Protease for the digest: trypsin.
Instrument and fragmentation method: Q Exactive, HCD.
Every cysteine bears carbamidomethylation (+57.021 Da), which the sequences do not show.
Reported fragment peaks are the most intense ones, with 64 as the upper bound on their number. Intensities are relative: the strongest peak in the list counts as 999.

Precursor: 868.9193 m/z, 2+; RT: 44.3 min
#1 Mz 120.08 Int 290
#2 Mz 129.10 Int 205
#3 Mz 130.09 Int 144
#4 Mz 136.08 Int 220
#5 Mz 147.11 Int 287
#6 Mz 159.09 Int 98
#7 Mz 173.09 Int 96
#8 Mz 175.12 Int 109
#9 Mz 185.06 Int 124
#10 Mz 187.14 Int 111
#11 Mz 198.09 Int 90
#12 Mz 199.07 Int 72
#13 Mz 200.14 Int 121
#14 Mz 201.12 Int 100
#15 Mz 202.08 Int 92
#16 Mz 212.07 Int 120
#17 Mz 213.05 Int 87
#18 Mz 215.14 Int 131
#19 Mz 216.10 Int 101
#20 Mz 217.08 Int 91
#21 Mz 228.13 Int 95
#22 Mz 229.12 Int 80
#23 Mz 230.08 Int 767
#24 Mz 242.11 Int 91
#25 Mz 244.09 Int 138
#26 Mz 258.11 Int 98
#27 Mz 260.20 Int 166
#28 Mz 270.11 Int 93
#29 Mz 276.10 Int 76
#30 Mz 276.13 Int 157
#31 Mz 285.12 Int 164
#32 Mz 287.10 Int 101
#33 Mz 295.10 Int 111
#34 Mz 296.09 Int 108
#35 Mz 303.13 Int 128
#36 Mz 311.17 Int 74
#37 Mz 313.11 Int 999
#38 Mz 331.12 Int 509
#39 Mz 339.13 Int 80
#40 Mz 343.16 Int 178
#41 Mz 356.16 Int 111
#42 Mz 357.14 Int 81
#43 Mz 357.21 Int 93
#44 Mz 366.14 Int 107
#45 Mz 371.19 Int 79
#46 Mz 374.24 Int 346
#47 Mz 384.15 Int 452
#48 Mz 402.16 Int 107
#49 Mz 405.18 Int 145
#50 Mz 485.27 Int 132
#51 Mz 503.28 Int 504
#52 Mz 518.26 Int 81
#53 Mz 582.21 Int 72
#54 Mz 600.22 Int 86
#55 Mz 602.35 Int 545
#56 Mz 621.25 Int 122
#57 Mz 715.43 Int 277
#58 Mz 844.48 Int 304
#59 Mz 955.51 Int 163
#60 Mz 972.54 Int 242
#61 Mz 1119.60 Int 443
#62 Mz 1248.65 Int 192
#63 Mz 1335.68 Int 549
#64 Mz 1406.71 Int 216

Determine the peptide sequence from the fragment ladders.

Precursor (2+) at m/z 868.9193: neutral mass 1735.824 Da.

Reading from the C-terminal end, the y series starts at water plus a proton (19.018):
y1 147.11: +128.09 = K
y2 260.20: +113.09 = L/I
y3 374.24: +114.04 = N
y4 503.28: +129.04 = E
y5 602.35: +99.07 = V
y6 715.43: +113.08 = L/I
y7 844.48: +129.05 = E
y8 972.54: +128.06 = Q
y9 1119.60: +147.06 = F
y10 1248.65: +129.05 = E
y11 1335.68: +87.03 = S
y12 1406.71: +71.03 = A
From the last y ion to the whole peptide (MH+): 330.12 = unidentified residues

b series, read from the N-terminus, starting from a proton (1.007):
b2 230.08: +229.07 = a gap that fits D + N (order open)
b3 331.12: +101.04 = T
b4 402.16: +71.04 = A

What the steps support is [229.07 Da]TASEFQELVENLK; they leave the rest open. L = Leu or Ile.

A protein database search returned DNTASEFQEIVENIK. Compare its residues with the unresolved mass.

229.07 = DN (calculated 229.070)
Peptide mass: 1735.826 Da (calculated).

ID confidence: almost certain
Ion assignments: {"313.11": "b3-H2O", "230.08": "b2", "1335.68": "y11", "602.35": "y5", "331.12": "b3", "503.28": "y4", "384.15": "b4-H2O", "1119.60": "y9", "374.24": "y3", "844.48": "y7", "120.08": "imm F", "147.11": "y1", "715.43": "y6", "972.54": "y8", "1406.71": "y12", "129.10": "y1-H2O", "1248.65": "y10", "343.16": "internal-VEN", "260.20": "y2", "955.51": "y8-NH3", "276.13": "internal-FQ", "405.18": "internal-EFQ", "130.09": "y1-NH3", "244.09": "internal-EN", "485.27": "y4-H2O", "303.13": "a3", "200.14": "internal-NI-CO", "212.07": "b2-H2O", "402.16": "b4", "216.10": "internal-NT", "201.12": "internal-VE-CO", "258.11": "internal-QE", "173.09": "internal-TA", "228.13": "internal-NI", "357.21": "y3-NH3", "202.08": "a2", "217.08": "internal-SE", "198.09": "internal-NT-H2O", "213.05": "b2-NH3", "600.22": "b6-H2O", "518.26": "internal-FQEI", "229.12": "internal-VE", "371.19": "internal-QEI", "199.07": "internal-SE-H2O"}